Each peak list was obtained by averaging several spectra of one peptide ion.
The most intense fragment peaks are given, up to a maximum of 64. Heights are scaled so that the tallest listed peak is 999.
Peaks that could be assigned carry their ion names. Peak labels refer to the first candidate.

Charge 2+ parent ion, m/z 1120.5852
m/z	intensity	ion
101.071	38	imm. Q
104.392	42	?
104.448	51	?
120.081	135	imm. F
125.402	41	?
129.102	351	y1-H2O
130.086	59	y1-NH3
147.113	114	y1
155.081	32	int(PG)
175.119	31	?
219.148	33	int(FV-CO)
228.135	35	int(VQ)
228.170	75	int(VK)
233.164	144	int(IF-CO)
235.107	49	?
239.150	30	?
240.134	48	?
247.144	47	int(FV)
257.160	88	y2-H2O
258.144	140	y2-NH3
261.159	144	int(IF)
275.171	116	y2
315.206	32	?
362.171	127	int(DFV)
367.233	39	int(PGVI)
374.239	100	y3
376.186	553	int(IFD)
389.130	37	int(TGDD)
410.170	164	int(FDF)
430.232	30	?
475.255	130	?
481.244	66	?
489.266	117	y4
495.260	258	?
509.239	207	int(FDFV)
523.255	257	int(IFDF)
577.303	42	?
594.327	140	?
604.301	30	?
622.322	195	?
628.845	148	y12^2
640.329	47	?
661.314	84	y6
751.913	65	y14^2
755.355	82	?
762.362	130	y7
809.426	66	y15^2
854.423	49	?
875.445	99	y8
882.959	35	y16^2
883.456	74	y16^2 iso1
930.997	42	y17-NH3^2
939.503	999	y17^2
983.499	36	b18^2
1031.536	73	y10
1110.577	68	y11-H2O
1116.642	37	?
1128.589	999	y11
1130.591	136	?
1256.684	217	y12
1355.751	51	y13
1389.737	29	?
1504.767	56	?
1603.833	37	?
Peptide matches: {"M(+15.99)SKIFDFVKPGVITGDDVQK": "near certain"}
Monoisotopic mass: 2239.1559 Da
Share of listed intensity explained: 79%
Bond coverage: 15 of 19
Protein match: Fructose-bisphosphate aldolase class 2 (fbaA, P0AB71)
Protein positions: 1-20
Organism: Escherichia coli
Residues the ladder does not order: M1-K3, G11-V12, G15-D16

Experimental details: The biological source of the sample is Escherichia coli. Precursor fragmentation: HCD.